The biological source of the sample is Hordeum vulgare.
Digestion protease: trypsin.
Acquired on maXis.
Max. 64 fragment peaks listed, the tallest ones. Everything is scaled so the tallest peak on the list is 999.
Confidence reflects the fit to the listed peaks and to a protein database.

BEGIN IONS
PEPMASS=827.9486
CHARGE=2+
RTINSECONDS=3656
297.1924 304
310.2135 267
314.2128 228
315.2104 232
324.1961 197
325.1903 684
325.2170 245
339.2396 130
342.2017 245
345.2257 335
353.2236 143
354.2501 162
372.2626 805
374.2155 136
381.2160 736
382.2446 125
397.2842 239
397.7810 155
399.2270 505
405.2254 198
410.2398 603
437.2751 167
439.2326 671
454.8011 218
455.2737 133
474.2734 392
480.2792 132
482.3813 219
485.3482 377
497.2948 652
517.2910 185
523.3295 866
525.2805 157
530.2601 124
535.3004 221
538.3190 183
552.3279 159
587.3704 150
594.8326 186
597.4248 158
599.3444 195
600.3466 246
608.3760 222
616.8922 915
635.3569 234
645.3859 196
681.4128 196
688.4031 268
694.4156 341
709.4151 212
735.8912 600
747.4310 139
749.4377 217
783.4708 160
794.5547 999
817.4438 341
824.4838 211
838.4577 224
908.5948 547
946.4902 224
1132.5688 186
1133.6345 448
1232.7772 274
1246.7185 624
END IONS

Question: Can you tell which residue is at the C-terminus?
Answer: R, that is, arginine.

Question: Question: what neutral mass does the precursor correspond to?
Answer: Using (m/z − 1.00728) × 2, the mass is 1653.883 Da.

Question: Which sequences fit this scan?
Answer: ALPAGLWEETLEGLR
Confidence: 99%

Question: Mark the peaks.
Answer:
- 345.2257: y3 +GLR
- 474.2734: y4 +E
- 688.4031: y6 +TL
- 817.4438: y7 +E
- 946.4902: y8 +E
- 1132.5688: y9 +W
- 735.8912: y13++
- 353.2236: b4
- 410.2398: b5 +G
- 523.3295: b6 +L
- 709.4151: b7 +W
- 838.4577: b8 +E
- 681.4128: a7